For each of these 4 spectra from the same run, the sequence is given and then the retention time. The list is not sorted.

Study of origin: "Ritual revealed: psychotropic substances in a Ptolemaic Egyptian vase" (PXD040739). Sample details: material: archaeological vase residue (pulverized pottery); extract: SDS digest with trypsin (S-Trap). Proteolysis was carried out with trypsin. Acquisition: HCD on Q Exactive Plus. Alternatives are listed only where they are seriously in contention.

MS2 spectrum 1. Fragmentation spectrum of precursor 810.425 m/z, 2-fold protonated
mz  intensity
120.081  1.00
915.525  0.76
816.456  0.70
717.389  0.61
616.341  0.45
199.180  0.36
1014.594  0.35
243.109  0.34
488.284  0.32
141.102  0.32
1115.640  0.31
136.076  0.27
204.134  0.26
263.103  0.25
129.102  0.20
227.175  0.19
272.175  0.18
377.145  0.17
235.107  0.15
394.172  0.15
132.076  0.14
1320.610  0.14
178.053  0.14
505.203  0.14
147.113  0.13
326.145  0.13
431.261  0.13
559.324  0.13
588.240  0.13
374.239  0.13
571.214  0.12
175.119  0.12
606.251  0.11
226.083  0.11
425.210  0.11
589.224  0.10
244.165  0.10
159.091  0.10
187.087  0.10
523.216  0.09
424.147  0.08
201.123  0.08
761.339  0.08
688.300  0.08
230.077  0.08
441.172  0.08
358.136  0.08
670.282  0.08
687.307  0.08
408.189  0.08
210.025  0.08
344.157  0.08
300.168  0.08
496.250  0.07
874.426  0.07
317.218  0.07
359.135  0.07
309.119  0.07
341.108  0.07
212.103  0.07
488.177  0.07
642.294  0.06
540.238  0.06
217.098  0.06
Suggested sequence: FDNQTVVVTGAGGGLGK [99%]
Ion assignments:
- imm(F), 120.081
- y1-H2O, 129.102
- y1, 147.113
- internal TV, 201.123
- y2, 204.134
- internal DN, 230.077
- a2, 235.107
- internal NQ, 243.109
- b2, 263.103
- y3, 317.218
- internal NQT-H2O, 326.145
- internal NQT, 344.157
- internal DNQ, 358.136
- b3-H2O, 359.135
- y4, 374.239
- b3, 377.145
- y5, 431.261
- b4-NH3, 488.177
- y6, 488.284
- b4, 505.203
- y7, 559.324
- b5-H2O, 588.240
- b5-NH3, 589.224
- b5, 606.251
- y8, 616.341
- b6-H2O, 687.307
- b6-NH3, 688.300
- y9, 717.389
- y10, 816.456
- y11, 915.525
- y12, 1014.594
- y13, 1115.640
RT (min): 83.1

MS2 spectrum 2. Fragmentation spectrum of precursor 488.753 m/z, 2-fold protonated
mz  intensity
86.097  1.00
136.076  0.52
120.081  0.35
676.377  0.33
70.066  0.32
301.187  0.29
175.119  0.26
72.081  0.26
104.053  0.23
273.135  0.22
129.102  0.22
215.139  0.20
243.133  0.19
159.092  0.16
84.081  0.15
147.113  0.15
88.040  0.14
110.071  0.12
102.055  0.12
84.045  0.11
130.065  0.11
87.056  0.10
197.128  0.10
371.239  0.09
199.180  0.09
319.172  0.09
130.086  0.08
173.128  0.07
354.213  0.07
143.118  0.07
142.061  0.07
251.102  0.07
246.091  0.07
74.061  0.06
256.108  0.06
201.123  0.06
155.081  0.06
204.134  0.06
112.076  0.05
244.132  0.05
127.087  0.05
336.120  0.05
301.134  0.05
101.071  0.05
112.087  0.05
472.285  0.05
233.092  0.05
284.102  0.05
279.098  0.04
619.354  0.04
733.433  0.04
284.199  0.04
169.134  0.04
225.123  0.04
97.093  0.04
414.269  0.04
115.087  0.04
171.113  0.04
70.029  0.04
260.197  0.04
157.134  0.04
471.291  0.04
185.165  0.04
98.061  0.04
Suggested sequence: NWGFTPVR [98%]
Ion assignments:
- imm(P), 70.066
- imm(V), 72.081
- imm(T), 74.061
- a1, 87.056
- imm(R-NH3), 112.087
- imm(F), 120.081
- imm(W), 159.092
- y1, 175.119
- a2, 273.135
- b2-NH3, 284.102
- b2, 301.134
- y3-NH3, 354.213
- y3, 371.239
- y4, 472.285
- y5, 619.354
- y6, 676.377
RT (min): 84.4

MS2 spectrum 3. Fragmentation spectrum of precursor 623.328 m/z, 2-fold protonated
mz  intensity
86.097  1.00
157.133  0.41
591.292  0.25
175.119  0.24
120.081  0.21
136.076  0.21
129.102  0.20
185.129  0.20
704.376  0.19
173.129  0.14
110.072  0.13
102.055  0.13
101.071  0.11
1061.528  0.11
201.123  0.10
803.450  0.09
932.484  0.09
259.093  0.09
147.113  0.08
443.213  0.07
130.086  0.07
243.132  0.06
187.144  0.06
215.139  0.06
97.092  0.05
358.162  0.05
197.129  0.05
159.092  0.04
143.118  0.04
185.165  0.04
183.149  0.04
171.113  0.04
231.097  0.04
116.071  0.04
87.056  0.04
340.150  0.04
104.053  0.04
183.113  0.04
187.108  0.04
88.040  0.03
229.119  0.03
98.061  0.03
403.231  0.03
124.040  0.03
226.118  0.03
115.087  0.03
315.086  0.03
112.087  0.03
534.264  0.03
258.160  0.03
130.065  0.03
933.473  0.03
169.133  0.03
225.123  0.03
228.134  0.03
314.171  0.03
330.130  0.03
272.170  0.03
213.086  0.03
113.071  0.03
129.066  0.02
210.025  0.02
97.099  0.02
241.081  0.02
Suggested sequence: AIEEVLGMIDR [99%]
Ion assignments:
- imm(L/I), 86.097
- imm(D), 88.040
- imm(E), 102.055
- imm(M), 104.053
- imm(R-NH3), 112.087
- internal LG-CO, 143.118
- a2, 157.133
- internal LG, 171.113
- y1, 175.119
- b2, 185.129
- internal EV-CO, 201.123
- internal IE-CO, 215.139
- internal IE-H2O, 225.123
- internal EV, 229.119
- internal EE-CO, 231.097
- internal EE-H2O, 241.081
- internal IE, 243.132
- internal EE, 259.093
- b3, 314.171
- internal EEV-H2O, 340.150
- internal EEV, 358.162
- y3, 403.231
- b4, 443.213
- y4, 534.264
- y5, 591.292
- y6, 704.376
- y7, 803.450
- y8, 932.484
- y9, 1061.528
RT (min): 117.6

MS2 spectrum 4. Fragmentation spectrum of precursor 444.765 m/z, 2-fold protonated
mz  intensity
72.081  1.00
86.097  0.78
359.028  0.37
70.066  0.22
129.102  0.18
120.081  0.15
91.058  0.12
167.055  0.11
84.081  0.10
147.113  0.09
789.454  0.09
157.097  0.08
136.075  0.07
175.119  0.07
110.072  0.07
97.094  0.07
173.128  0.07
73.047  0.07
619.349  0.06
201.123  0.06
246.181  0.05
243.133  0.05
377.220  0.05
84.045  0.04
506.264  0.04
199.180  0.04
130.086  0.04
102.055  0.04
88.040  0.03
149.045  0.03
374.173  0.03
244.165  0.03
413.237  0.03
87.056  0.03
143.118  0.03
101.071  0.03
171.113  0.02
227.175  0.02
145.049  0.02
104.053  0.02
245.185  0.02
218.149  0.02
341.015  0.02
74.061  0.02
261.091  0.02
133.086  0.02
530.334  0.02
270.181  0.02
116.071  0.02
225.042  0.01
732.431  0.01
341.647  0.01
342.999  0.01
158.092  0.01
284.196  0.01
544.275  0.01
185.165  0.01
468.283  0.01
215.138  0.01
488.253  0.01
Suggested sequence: VGLLEMVK [99%]
Ion assignments:
- imm(V), 72.081
- imm(E-H2O), 84.045
- imm(K-NH3), 84.081
- imm(L/I), 86.097
- imm(E), 102.055
- imm(M), 104.053
- a2, 129.102
- y1-NH3, 130.086
- internal GL-CO, 143.118
- y1, 147.113
- b2, 157.097
- internal GL, 171.113
- internal LL-CO, 199.180
- internal LE-CO, 215.138
- internal LL, 227.175
- internal LE, 243.133
- y2, 246.181
- internal EM, 261.091
- b3, 270.181
- internal GLL, 284.196
- internal LEM, 374.173
- y3, 377.220
- internal GLLE, 413.237
- y4-H2O, 488.253
- y4, 506.264
- y5, 619.349
- y6, 732.431
- y7, 789.454
RT (min): 97.1